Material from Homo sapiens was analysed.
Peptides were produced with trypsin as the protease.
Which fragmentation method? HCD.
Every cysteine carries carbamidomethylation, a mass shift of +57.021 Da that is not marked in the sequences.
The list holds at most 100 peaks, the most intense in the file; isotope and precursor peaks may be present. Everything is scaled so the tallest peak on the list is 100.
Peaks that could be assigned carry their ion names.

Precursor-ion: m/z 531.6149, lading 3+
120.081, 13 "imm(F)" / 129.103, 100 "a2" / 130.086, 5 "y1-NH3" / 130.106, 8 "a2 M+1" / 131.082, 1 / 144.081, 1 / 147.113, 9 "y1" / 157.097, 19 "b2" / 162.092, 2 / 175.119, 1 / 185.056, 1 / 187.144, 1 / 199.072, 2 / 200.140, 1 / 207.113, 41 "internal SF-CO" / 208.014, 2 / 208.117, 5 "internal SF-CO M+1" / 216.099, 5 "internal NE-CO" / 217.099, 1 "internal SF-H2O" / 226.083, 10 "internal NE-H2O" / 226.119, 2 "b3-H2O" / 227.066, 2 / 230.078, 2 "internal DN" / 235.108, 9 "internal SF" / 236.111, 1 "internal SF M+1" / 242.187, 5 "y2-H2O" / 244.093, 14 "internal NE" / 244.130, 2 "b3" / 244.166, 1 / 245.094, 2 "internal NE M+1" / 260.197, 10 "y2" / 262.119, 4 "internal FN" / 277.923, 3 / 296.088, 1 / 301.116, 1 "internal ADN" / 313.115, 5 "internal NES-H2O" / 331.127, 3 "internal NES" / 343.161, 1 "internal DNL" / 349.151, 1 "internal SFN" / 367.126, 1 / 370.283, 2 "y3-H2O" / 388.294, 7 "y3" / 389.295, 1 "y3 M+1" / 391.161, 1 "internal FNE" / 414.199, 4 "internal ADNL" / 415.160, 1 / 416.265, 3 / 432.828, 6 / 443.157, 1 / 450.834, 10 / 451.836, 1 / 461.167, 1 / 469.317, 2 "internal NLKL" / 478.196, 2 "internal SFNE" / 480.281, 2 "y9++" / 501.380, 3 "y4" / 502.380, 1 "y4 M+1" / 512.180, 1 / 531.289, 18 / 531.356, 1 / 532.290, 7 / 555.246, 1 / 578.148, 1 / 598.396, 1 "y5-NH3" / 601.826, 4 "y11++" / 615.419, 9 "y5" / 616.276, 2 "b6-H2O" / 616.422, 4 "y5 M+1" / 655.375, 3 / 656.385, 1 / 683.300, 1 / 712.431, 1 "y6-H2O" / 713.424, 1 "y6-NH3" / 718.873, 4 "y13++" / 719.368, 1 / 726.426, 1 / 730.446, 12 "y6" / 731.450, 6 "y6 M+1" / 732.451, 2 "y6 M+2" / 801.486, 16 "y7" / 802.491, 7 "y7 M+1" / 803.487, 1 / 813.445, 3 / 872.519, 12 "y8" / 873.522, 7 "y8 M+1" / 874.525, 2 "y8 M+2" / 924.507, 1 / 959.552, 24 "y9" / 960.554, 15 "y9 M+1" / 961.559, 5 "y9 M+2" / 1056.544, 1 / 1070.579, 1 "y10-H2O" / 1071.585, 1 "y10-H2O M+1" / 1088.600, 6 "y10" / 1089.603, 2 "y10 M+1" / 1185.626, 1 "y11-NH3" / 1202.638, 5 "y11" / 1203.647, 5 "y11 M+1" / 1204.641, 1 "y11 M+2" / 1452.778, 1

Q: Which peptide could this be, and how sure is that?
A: GVSFNESAADNLKLK (confidence 99%)